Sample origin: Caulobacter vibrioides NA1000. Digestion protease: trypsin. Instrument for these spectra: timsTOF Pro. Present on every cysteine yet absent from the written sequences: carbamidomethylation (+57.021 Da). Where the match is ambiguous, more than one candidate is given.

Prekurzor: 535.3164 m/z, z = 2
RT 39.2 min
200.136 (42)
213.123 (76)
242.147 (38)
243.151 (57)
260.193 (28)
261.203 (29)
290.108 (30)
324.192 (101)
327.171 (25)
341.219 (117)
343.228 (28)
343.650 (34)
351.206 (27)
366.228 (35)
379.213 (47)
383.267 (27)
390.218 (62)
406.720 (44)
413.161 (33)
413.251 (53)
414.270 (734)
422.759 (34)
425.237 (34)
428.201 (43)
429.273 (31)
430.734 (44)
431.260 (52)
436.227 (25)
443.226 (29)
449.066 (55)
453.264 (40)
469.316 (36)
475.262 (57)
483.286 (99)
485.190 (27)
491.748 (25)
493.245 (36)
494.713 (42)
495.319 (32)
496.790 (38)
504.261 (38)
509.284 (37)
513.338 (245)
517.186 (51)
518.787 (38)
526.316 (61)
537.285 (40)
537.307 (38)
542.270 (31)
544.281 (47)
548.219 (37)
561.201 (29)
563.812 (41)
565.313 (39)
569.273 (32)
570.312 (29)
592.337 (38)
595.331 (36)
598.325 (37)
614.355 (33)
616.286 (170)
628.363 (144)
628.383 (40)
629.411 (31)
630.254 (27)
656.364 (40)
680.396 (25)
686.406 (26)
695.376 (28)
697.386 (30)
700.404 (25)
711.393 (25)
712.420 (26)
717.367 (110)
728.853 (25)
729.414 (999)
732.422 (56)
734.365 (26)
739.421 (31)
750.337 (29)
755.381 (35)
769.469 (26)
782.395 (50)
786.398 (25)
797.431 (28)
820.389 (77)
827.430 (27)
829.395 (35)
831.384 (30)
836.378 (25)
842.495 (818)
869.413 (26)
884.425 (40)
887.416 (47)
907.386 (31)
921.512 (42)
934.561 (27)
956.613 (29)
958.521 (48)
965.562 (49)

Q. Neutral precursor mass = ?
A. First m/z − 1.00728, then × 2: 1068.618 Da.

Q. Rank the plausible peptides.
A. NLITDVPGLK
Probability: 0.99

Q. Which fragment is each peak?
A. a2 = 200.136; y2 = 260.193; b3-NH3 = 324.192; b3 = 341.219; y4 = 414.270; b4-NH3 = 425.237; y5 = 513.338; parent-H2O(2+) = 526.316; y6 = 628.363; b6 = 656.364; y7-H2O = 711.393; y7 = 729.414; y8 = 842.495

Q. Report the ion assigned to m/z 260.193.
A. The signal at m/z 260.193 corresponds to y2, namely the last 2 residues (LK), charge 1+.

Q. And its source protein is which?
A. L-aminopeptidase/D-esterase dmpA (CCNA_02269, A0A0H3C8M9), residues 8 to 17.

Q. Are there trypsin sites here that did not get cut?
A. Missed cleavages: none.

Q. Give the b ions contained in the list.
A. b3 and b6.